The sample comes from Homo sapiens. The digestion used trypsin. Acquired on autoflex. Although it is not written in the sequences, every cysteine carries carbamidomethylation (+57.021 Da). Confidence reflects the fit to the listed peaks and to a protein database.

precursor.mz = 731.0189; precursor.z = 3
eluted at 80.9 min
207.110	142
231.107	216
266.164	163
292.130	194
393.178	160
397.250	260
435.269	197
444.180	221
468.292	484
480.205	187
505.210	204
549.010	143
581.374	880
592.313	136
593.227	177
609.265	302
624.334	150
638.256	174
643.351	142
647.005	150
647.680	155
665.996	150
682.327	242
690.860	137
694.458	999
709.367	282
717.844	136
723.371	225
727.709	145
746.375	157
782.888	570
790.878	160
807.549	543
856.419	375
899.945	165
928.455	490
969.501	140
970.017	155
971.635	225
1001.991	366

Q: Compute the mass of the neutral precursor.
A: 2190.035 Da; that is (m/z − 1.00728) times 3.

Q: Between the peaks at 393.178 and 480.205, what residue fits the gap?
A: The peaks are 87.027 apart, matching serine (S) with residue mass 87.032.

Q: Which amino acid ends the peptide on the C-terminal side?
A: Lysine, i.e. K.

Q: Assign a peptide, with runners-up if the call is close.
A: STFGSFFDGDCYIILAIHK - secure

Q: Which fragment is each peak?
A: 292.130 (int. FGS); 393.178 (b4+); 397.250 (y3+); 435.269 (int. LAIH); 468.292 (y4+); 480.205 (b5+); 581.374 (y5+); 609.265 (b6-H2O+); 694.458 (y6+); 709.367 (y12++); 782.888 (y13++); 807.549 (y7+); 856.419 (y14++); 899.945 (y15++); 928.455 (y16++); 1001.991 (y17++)

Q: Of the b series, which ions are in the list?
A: b4 and b5.